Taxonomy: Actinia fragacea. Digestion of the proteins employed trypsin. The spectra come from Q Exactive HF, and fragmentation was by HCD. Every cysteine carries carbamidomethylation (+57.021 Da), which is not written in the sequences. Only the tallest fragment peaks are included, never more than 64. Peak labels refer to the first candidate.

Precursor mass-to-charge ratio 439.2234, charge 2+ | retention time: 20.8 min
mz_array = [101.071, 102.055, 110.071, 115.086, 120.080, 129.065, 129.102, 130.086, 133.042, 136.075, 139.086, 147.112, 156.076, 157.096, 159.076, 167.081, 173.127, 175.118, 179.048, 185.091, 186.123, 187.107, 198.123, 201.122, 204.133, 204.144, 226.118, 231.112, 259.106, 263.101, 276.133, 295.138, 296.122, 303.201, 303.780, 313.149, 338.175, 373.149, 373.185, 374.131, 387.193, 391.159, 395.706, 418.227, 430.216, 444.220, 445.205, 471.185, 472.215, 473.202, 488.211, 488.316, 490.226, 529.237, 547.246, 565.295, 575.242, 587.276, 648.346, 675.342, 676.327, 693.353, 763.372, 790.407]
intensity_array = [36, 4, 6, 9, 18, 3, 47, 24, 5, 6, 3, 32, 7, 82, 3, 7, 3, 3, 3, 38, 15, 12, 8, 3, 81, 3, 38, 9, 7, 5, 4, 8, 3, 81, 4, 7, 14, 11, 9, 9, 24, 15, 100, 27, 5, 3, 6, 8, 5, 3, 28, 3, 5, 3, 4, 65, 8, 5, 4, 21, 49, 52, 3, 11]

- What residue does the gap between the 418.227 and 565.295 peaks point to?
  Difference 147.068, in line with phenylalanine (F) (residue mass 147.068).

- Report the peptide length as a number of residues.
  The peptide has 8 residues.

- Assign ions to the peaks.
  147.112 y1 +K
204.133 y2 +G
303.201 y3 +V
418.227 y4 +D
565.295 y5 +F
693.353 y6 +Q
790.407 y7 +P
395.706 y7^2+
185.091 b2 +SP
313.149 b3 +Q
575.242 b5 +FD
129.102 y1-H2O
130.086 y1-NH3
186.123 y2-H2O
187.107 y2-NH3
675.342 y6-H2O
676.327 y6-NH3
338.175 y6-H2O^2+
387.193 y7-NH3^2+
167.081 b2-H2O
295.138 b3-H2O
296.122 b3-NH3
157.096 a2
547.246 a5
430.216 precursor-H2O^2+
198.123 int(PQ-CO)
226.118 int(PQ)
263.101 int(FD)
276.133 int(QF)
373.185 int(PQF)
391.159 int(QFD)
488.211 int(PQFD)
490.226 int(QFDV)
587.276 int(PQFDV)
101.071 immonium Q
120.080 immonium F

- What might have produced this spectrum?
  SPQFDVGK (almost certain, 99%)

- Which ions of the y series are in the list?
  y1, y2, y3, y4, y5, y6 and y7.

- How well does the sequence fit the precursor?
  The theoretical value, m/z 439.2243, yields a relative error of -2.1 ppm.

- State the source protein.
  Uncharacterized protein LOC116290232 (LOC116290232, A0A6P8H9G2, Actinia tenebrosa), residues 110 to 117.

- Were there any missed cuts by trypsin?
  Count: 0.